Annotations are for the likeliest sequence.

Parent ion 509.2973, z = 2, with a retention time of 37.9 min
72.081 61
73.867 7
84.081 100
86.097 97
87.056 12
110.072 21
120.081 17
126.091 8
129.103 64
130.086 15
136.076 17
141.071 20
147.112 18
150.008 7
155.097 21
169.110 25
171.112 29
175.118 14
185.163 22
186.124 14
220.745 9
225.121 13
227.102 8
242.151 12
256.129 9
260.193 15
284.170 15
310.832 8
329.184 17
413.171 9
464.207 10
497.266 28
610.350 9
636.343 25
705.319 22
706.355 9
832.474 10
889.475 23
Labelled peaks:
175.12	y1 +R
636.34	y5
832.47	y7 +PV
889.48	y8 +G
186.12	b2 +KG
242.15	b5(2+) +PVT
72.08	immonium V
84.08	immonium K-17
87.06	immonium N
120.08	immonium F
Peptide matches:
* KGPVTNFVR [secure, 98%]
PTMs: none
Molecular formula: C46H76N14O12
Calculated monoisotopic mass: 1016.5767 Da
Mass error: +3.3 ppm
Bonds covered: 5 of 8
Protein match: Phosphate transport system permease protein PstA (SP_1398, A0A0H2UQJ8)
Observed mass: 1016.580 Da
Residues the ladder does not order: P3-V4, N6-V8

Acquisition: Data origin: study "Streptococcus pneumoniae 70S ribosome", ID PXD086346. The sample analysed here came from Streptococcus pneumoniae TIGR4. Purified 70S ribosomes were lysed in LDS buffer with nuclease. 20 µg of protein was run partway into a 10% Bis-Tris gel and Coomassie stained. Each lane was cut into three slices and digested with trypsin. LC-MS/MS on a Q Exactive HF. Sample details: strain: TIGR4; material: purified 70S ribosome; genotype: wild type; extract: in-gel trypsin digest, three gel slices. Proteolytic enzyme: trypsin. MS used: Q Exactive HF.